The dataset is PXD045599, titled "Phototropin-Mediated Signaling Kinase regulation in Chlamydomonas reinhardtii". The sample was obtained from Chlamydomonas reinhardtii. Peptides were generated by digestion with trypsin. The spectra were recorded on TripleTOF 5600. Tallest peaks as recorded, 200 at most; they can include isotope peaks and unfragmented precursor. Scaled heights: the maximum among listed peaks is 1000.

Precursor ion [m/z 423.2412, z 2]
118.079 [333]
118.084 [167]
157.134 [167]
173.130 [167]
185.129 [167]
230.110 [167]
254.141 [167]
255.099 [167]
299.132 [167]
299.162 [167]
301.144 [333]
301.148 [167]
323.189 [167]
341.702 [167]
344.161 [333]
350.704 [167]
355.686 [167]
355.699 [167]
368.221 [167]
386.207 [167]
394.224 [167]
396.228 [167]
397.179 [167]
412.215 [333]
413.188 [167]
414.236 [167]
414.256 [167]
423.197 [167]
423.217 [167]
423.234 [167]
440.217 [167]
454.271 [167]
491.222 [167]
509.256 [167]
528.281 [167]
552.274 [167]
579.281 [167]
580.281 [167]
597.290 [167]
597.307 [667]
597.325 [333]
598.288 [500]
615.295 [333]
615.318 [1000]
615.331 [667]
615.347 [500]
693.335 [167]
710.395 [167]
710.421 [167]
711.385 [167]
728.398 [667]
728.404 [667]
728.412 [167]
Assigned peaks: 615.318 b7 | 597.307 b7-H2O | 728.398 b8 | 598.288 b7-NH3 | 344.161 int SAAN | 157.134 a2 | 185.129 b2 | 386.207 int ANSI | 396.228 b5-H2O | 414.236 b5 | 528.281 b6 | 710.395 b8-H2O
Proposed peptides:
1. IASAANSIV (prob. 0.95)
Explained intensity: 33%
Cleavages seen: 5 of 8
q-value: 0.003
Source protein: Uncharacterized protein (CHLRE_04g211800v5, A8J9W0)
Position in protein: 132-140
Taxon: Chlamydomonas reinhardtii
Observed mass: 844.468 Da
Residues the ladder does not order: I1-A2, S3-A5